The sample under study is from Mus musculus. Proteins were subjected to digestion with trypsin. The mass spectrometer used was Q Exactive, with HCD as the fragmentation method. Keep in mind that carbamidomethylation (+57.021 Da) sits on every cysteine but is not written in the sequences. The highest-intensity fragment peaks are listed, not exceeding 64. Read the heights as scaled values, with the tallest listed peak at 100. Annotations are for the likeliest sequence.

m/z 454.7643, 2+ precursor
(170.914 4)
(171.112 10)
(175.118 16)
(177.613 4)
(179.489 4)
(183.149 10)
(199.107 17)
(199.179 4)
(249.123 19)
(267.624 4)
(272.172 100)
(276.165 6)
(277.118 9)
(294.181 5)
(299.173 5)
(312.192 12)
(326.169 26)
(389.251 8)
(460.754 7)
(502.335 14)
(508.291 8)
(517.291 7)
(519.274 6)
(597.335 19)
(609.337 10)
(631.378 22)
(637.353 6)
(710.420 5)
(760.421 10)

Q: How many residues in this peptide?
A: Its length is 8 residues.

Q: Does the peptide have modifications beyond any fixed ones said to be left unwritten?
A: No reportable modification.

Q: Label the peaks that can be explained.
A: 175.118: y1 +R, 272.172: y2 +P, 597.335: y5 +PID, 299.173: y5++, 710.420: y6 +L, 199.107: b2 +TP, 312.192: b3 +L, 637.353: b6 +PID, 294.181: b3-H2O, 171.112: a2, 326.169: int PID

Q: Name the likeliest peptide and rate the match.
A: TPLPIDPR - good, 95%